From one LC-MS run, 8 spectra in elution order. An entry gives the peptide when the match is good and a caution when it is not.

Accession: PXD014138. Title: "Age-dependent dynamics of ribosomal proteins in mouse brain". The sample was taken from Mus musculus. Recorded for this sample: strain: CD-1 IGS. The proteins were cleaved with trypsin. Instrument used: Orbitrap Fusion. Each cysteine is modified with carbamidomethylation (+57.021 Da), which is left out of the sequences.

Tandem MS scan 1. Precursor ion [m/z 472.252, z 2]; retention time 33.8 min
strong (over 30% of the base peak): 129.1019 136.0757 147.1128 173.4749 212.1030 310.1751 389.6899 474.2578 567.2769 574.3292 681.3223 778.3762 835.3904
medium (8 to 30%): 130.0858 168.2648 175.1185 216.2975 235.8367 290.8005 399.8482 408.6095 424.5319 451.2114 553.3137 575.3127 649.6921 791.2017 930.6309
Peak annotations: none
What it could be: unknown
Precursor neutral mass: 942.489 Da

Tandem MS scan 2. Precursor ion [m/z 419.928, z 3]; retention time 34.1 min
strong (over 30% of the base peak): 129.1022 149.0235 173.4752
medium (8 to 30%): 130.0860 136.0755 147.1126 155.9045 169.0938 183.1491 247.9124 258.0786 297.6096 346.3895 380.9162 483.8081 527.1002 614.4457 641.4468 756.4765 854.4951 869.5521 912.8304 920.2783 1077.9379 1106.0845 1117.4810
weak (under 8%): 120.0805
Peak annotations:
mz,ion
147.1126,y1 +K
641.4468,y5
756.4765,y6 +D
869.5521,y7 +L
483.8081,y8²⁺ +P
129.1022,y1-H2O
130.0860,y1-NH3
136.0755,imm Y
What it could be:
1. YKPLDLRPKK - 98%
PTMs: none
Precursor neutral mass: 1256.762 Da

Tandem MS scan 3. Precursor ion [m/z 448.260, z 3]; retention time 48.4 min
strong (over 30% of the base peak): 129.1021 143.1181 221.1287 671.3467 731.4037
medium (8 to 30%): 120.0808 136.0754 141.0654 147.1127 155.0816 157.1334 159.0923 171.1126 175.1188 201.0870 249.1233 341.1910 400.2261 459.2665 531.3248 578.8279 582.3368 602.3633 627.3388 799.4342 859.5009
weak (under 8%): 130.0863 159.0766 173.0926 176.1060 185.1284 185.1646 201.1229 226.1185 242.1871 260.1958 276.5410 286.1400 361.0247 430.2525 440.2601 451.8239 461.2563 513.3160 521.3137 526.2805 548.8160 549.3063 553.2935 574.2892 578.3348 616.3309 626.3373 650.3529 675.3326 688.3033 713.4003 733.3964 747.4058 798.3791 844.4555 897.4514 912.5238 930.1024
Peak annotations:
mz,ion
175.1188,y1 +R
531.3248,y5
602.3633,y6 +A
731.4037,y7 +E
859.5009,y8 +K
430.2525,y8²⁺
171.1126,b2 +AV
513.3160,y5-H2O
713.4003,y7-H2O
143.1181,a2
What it could be:
1. AVEALKEAGSIVR - 95%
PTMs: none
Precursor neutral mass: 1341.758 Da

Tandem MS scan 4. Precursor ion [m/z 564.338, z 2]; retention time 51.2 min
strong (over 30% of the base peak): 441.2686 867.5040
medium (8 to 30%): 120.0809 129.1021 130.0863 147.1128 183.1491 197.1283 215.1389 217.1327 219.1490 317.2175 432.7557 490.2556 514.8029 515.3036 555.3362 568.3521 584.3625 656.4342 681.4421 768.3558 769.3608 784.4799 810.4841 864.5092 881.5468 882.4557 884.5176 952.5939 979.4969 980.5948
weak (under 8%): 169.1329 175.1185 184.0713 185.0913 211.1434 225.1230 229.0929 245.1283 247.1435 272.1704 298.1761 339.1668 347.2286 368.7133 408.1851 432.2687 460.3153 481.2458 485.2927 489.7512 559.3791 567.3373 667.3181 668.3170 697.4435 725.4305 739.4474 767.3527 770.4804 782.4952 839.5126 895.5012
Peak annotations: none
What it could be: no reliable match
Precursor neutral mass: 1126.661 Da
Several fragments fit a peptide of similar m/z: RVLQALEGLK, 2+, precursor 563.85. Ions: y1 147.1128, y3 317.2175, b6 681.4421, b7 810.4841, b8 867.5040, b9 980.5948

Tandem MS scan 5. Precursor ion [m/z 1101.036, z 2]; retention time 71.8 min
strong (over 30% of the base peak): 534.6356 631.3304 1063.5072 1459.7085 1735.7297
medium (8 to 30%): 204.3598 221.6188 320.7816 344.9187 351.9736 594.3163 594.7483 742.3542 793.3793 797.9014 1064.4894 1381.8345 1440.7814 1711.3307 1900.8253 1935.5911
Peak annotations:
mz,ion
1063.5072,y9
1459.7085,y12 +PLW
742.3542,b7
What it could be:
1. LPTCAAQPLWPCGGQIEFR - 60%
2. something else - 40%
Precursor neutral mass: 2200.057 Da

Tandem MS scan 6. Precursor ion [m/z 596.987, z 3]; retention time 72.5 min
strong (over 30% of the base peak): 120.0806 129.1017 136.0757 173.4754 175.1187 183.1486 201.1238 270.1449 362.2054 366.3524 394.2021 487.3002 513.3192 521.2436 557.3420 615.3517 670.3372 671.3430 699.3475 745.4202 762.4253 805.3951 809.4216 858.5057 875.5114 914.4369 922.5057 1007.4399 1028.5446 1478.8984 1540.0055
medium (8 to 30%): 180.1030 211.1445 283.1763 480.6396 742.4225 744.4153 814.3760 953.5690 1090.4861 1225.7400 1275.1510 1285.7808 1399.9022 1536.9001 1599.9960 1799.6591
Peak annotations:
mz,ion
175.1187,y1 +R
487.3002,y4 +LQA
615.3517,y5 +Q
762.4253,y6 +F
875.5114,y7 +L
521.2436,b4
914.4369,b8
120.0806,imm F
136.0757,imm Y
What it could be:
1. YPM[+15.9949]IPPAQLFQLQAR - 90%
PTMs: oxidation on M3
Precursor neutral mass: 1787.939 Da

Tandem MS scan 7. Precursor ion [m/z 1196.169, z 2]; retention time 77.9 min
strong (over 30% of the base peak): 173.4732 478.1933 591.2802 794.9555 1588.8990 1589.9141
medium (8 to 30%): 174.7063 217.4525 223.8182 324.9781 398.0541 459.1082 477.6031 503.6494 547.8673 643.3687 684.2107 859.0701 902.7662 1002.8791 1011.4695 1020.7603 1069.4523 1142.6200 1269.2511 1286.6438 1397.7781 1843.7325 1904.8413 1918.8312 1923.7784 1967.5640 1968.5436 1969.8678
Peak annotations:
mz,ion
1588.8990,y15
794.9555,y15²⁺
478.1933,b4
591.2802,b5 +L
1589.9141,y15 iso1
What it could be:
1. [+42.0106]-GSYQLLVPPPEALSKPLSVPTR - 60%
2. something else - 40%
Precursor neutral mass: 2390.323 Da

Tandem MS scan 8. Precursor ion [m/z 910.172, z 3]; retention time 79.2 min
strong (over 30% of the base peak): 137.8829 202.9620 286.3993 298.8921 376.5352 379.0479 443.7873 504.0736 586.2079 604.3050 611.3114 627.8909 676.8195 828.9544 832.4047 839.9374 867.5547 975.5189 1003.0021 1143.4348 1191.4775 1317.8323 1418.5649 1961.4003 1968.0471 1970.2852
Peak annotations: none
What it could be: no peptide assigned
Precursor neutral mass: 2727.494 Da